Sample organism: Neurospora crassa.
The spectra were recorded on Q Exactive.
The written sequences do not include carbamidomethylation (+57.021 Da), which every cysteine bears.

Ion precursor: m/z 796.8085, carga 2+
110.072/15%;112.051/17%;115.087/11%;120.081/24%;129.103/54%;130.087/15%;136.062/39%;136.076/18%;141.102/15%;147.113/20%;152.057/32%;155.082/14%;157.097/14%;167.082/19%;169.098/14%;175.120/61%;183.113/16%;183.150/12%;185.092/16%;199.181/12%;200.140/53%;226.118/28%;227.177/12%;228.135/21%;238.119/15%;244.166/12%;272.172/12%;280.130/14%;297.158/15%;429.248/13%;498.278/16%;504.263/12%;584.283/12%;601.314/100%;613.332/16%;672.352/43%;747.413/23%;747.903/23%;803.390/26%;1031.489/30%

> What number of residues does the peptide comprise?
It contains 13 residues.

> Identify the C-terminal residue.
It is arginine (R).

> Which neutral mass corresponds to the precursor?
1591.602 Da, the result of (m/z minus 1.00728) times 2.

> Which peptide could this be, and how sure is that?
{"NIS[Phospho]S[Phospho]PMMAPPMTR": "firm, 99%"}

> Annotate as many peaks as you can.
601.314 [y5] | 175.120 [y1] | 200.140 [a2] | 672.352 [y6] | 1031.489 [y9] | 803.390 [y7] | 228.135 [b2] | 297.158 [b3-H3PO4] | 504.263 [y4] | 584.283 [y5-NH3]

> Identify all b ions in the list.
b2.